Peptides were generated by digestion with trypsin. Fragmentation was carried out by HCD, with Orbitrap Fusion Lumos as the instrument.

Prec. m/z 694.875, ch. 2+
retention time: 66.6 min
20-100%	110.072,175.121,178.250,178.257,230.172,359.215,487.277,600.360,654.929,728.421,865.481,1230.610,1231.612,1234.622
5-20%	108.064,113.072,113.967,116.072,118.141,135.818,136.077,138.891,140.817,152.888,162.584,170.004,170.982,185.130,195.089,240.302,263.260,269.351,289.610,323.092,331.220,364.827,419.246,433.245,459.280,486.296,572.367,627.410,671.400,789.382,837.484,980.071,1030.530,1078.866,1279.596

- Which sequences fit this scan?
  1. (tmt)-EQLAGHYWR	confident

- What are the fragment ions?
  110.072 = H immonium | 136.077 = Y immonium | 175.121 = y1 | 185.130 = int LA | 195.089 = int GH | 230.172 = intact tag | 331.220 = a1 | 359.215 = b1 | 433.245 = b6 2+ | 459.280 = a2 | 487.277 = b2 | 572.367 = a3 | 600.360 = b3 | 671.400 = b4 | 728.421 = b5 | 789.382 = y6 | 837.484 = a6 | 865.481 = b6 | 1030.530 = y8

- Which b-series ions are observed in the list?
  b1, b2, b3, b4, b5 and b6.

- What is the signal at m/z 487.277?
  m/z 487.277 is assigned as b2, that is, the first 2 residues (EQ), charge 1+.

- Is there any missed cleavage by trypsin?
  None.